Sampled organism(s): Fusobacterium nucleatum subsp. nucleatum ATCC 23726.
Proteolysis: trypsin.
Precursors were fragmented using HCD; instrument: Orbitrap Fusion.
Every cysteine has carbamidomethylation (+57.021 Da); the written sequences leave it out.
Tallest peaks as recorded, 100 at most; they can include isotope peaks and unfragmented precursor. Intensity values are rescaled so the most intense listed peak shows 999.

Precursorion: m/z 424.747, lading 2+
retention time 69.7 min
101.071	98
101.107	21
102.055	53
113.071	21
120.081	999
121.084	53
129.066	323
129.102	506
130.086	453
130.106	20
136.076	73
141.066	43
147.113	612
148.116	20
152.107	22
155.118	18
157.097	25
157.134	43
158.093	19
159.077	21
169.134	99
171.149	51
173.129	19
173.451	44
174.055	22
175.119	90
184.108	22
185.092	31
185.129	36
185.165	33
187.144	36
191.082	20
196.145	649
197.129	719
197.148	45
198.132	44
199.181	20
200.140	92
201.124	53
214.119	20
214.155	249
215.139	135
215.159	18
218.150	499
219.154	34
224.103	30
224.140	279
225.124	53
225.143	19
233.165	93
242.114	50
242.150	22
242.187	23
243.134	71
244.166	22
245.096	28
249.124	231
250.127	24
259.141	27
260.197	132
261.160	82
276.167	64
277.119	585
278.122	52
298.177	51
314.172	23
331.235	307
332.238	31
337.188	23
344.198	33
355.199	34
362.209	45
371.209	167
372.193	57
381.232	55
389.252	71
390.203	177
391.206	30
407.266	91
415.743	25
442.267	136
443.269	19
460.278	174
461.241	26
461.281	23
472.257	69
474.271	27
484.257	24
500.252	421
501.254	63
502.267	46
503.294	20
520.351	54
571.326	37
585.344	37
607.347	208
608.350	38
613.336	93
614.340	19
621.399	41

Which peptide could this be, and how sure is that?
QIFELAK
Estimated probability: 0.99

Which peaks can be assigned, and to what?
y1 at 147.11 | y2 at 218.15 | y3 at 331.24 | y4 at 460.28 | y5 at 607.35 | b2 at 242.15 | y1-H2O at 129.10 | y1-NH3 at 130.09 | y2-H2O at 200.14 | y2-NH3 at 201.12 | y4-H2O at 442.27 | b2-H2O at 224.14 | b2-NH3 at 225.12 | b3-H2O at 371.21 | b3-NH3 at 372.19 | b4-H2O at 500.25 | b5-H2O at 613.34 | a1 at 101.07 | a2 at 214.16 | parent-H2O++ at 415.74 | int LA-CO at 157.13 | int LA at 185.13 | int EL-CO at 215.14 | int IF-CO at 233.17 | int EL at 243.13 | int FE-CO at 249.12 | int IF at 261.16 | int FE at 277.12 | int ELA at 314.17 | int IFE at 390.20 | int FELA at 461.24 | immonium K at 101.11 | immonium E at 102.06 | immonium F at 120.08 | immonium F isotope at 121.08 | y1-H2O isotope at 130.11 | y1 isotope at 148.12 | a2 isotope at 215.16 | y2 isotope at 219.15 | b2-H2O isotope at 225.14 | int FE-CO isotope at 250.13 | int FE isotope at 278.12 | y3 isotope at 332.24 | int IFE isotope at 391.21 | y4-H2O isotope at 443.27 | y4 isotope at 461.28 | b4-H2O isotope at 501.25 | y5 isotope at 608.35 | b5-H2O isotope at 614.34

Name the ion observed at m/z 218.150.
That's y2 at m/z 218.150, in other words the last 2 residues (AK), charge 1+.

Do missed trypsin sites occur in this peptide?
Zero.

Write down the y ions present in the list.
y1, y2, y3, y4 and y5.